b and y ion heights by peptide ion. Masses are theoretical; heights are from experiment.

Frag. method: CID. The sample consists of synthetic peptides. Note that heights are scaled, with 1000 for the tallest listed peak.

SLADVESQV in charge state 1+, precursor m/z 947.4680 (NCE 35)
333.177|20 = y3
387.187|40 = b4
462.219|80 = y4
486.256|150 = b5
561.288|50 = y5
615.298|370 = b6
676.315|50 = y6
702.330|280 = b7
747.352|90 = y7
830.389|1000 = b8

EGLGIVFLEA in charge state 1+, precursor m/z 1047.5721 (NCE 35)
470.261|30 = b5
479.250|40 = y4
569.329|140 = b6
578.318|90 = y5
716.398|350 = b7
748.424|30 = y7
829.482|680 = b8
861.508|40 = y8
958.524|1000 = b9

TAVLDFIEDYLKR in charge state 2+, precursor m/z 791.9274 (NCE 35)
272.160|160 = b3
303.214|70 = y2
385.245|60 = b4
416.298|90 = y3
468.761|30 = y7²⁺
500.271|140 = b5
542.295|200 = y8²⁺
579.361|600 = y4
599.809|250 = y9²⁺
647.340|250 = b6
656.351|940 = y10²⁺
694.388|490 = y5
704.872|20 = b12²⁺
705.885|950 = y11²⁺
741.404|130 = y12²⁺
760.424|220 = b7
823.431|970 = y6
889.467|70 = b8
936.515|730 = y7
1004.494|140 = b9
1083.583|910 = y8
1167.557|60 = b10
1198.610|1000 = y9
1280.641|50 = b11
1311.694|470 = y10
1408.736|40 = b12
1410.763|60 = y11

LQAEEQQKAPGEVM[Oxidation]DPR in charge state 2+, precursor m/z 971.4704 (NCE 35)
272.172|110 = y2
387.199|10 = y3
494.232|20 = y9²⁺
534.234|20 = y4
571.272|20 = b5
633.302|60 = y5
699.331|40 = b6
750.859|30 = y13²⁺
762.345|20 = y6
819.367|40 = y7
827.389|100 = b7
850.899|40 = y15²⁺
884.415|20 = b16²⁺
914.928|20 = y16²⁺
916.419|550 = y8
955.484|110 = b8
987.456|150 = y9
1026.521|450 = b9
1115.551|80 = y10
1123.574|10 = b10
1243.610|40 = y11
1309.638|40 = b12
1371.669|30 = y12
1408.707|30 = b13
1500.711|10 = y13
1555.742|10 = b14
1670.769|1000 = b15

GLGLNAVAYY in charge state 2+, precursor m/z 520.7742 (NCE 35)
171.113|10 = b2
182.081|440 = y1
228.134|30 = b3
341.218|70 = b4
345.145|660 = y2
416.182|570 = y3
455.261|170 = b5
515.250|20 = y4
526.298|80 = b6
586.287|210 = y5
625.367|630 = b7
696.404|360 = b8
700.330|180 = y6
813.414|20 = y7
859.467|1000 = b9
870.436|20 = y8

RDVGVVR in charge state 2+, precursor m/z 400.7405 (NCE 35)
175.119|780 = y1
214.616|290 = b4²⁺
215.642|40 = y4²⁺
272.135|370 = b2
274.187|40 = y2
313.685|30 = b6²⁺
322.690|40 = y6²⁺
371.204|240 = b3
373.256|430 = y3
428.225|60 = b4
430.277|170 = y4
527.294|540 = b5
529.346|680 = y5
626.362|1000 = b6
644.373|330 = y6

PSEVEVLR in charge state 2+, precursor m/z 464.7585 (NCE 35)
175.119|110 = y1
185.092|330 = b2
288.203|130 = y2
314.135|280 = b3
372.716|20 = y6²⁺
387.271|290 = y3
413.203|280 = b4
516.314|770 = y4
542.246|100 = b5
615.382|770 = y5
641.314|70 = b6
744.425|1000 = y6
754.398|60 = b7
831.457|830 = y7

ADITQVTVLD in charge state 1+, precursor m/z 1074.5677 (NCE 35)
529.262|18 = b5
628.330|140 = b6
729.378|140 = b7
775.420|35 = y7
828.446|1000 = b8
941.530|895 = b9

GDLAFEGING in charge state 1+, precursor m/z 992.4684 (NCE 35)
357.177|46 = b4
489.230|598 = y5
504.245|230 = b5
633.288|988 = b6
636.299|1000 = y6
690.309|552 = b7
707.336|333 = y7
803.393|92 = b8
820.420|230 = y8
917.436|34 = b9

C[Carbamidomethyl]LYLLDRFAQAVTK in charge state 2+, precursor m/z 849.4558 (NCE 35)
248.160|120 = y2
274.122|70 = b2
347.229|110 = y3
382.719|10 = y7²⁺
418.266|140 = y4
437.185|380 = b3
460.769|20 = y8²⁺
467.744|10 = b7²⁺
518.283|30 = y9²⁺
541.279|40 = b8²⁺
546.325|90 = y5
550.269|130 = b4
574.825|70 = y10²⁺
576.797|70 = b9²⁺
617.362|90 = y6
631.367|110 = y11²⁺
640.826|220 = b10²⁺
663.353|110 = b5
676.345|500 = b11²⁺
712.898|230 = y12²⁺
725.879|60 = b12²⁺
764.430|210 = y7
769.440|80 = y13²⁺
776.403|240 = b13²⁺
778.380|220 = b6
920.531|770 = y8
934.482|160 = b7
1035.558|250 = y9
1081.550|120 = b8
1148.642|260 = y10
1152.587|400 = b9
1261.726|140 = y11
1280.646|410 = b10
1351.683|380 = b11
1424.790|110 = y12
1450.751|1000 = b12
1551.799|260 = b13